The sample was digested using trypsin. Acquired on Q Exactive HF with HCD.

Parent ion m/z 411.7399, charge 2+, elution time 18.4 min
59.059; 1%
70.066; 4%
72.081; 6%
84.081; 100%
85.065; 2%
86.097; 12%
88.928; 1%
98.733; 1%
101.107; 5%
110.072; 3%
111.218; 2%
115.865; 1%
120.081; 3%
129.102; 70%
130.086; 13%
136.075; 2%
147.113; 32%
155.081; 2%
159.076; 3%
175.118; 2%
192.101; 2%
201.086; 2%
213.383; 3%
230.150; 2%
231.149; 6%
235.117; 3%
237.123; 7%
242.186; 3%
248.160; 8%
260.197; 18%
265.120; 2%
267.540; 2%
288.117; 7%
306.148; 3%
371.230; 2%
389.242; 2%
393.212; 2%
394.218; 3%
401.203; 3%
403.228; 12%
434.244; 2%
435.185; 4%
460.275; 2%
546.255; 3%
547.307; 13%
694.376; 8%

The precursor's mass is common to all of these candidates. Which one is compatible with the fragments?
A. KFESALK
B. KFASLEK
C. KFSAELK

Option C.

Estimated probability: 99%
Assignments: 84.08 immonium K-NH3 | 129.10 y1-H2O | 147.11 y1 | 260.20 y2 | 547.31 y5 | 130.09 y1-NH3 | 86.10 immonium L/I | 403.23 prec-NH3++ | 694.38 y6 | 288.12 internal-SAE | 101.11 a1 | 435.19 internal-FSAE | 120.08 immonium F | 242.19 y2-H2O | 401.20 internal-SAEL | 546.26 b5-NH3 | 460.28 y4 | 434.24 b4 | 371.23 y3-H2O | 389.24 y3